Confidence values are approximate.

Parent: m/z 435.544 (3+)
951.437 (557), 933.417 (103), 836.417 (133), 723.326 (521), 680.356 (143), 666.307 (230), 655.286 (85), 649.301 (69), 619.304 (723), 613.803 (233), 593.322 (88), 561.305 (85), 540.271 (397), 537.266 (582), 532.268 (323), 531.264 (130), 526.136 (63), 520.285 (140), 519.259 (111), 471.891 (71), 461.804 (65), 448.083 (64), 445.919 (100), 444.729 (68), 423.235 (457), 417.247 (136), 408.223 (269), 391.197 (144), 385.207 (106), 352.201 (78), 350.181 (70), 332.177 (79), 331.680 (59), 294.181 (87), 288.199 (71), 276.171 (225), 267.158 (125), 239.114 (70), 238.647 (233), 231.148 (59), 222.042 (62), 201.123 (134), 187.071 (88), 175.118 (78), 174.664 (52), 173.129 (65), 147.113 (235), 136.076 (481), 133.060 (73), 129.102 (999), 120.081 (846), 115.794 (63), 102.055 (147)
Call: THEGLTEENFK
Probability correct: 0.99
Mods: none
Share of listed intensity explained: 37%
Bonds covered: 6 of 10
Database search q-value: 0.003
Protein's organism: Homo sapiens
Observed mass: 1303.610 Da
Peak assignments:
- 102.055: imm. E
- 120.081: imm. F
- 129.102: y1-H2O
- 147.113: y1
- 239.114: b2
- 276.171: y2-H2O
- 294.181: y2
- 391.197: y3-NH3
- 408.223: y3
- 519.259: y4-H2O
- 537.266: y4
- 666.307: y5
Another precursor seems to contribute: THLAPYSDELR (3+), giving y1 175.118, y3 417.247, b4 423.235, b5 520.285, y4 532.268, y5 619.304

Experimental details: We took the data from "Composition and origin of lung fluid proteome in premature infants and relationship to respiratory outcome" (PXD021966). Species of origin: Homo sapiens. Sample details: material: tracheal aspirate; clinical group: intubated premature infant with lung injury. enzyme=trypsin. Acquired on Q Exactive with HCD.